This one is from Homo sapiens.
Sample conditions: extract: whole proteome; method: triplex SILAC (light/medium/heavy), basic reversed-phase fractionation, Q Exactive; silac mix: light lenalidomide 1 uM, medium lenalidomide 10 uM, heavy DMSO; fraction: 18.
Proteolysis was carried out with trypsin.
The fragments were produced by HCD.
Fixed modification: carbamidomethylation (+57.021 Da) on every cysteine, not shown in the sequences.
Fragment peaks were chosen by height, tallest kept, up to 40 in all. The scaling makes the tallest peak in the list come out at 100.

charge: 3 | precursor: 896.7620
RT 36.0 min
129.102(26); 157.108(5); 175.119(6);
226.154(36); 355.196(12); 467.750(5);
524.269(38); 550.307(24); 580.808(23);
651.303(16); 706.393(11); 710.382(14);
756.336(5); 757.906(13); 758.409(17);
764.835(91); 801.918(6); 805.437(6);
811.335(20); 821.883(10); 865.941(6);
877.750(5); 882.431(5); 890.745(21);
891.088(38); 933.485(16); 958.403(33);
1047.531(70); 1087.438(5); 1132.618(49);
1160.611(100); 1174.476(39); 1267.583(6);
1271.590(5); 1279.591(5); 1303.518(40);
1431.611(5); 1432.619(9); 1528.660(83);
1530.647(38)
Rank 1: RPAPQPASGANIPKESEFCSSSNTR
Probability: 0.99
Modified residues: only the fixed ones; Precursor mass error: -3.0 ppm; Share of listed intensity explained: 83%; Cleavages seen: 13 of 24; From protein: Triacylglycerol hydrolase DDHD2 (DDHD2, O94830); Protein's organism: Homo sapiens; Residues whose order the peaks leave open: R1-Q5, P6-S8, G9-A10, S20-T24
Peaks accounted for: 1160.611 b12 | 764.835 y13^2 | 1528.660 y13 | 1047.531 b11 | 1132.618 a12 | 1303.518 y11 | 1174.476 y10 | 891.088 p-17^3 | 524.269 b11^2 | 226.154 int PK | 958.403 y8 | 550.307 b5 | 580.808 b12^2 | 811.335 y7 | 758.409 b15^2+i | 933.485 b10 | 651.303 y6 | 757.906 b15^2 | 355.196 int PKE | 1432.619 y12+i | 865.941 b17^2 | 175.119 y1 | 805.437 b8 | 1431.611 y12 | 1087.438 y9 | 157.108 y1-18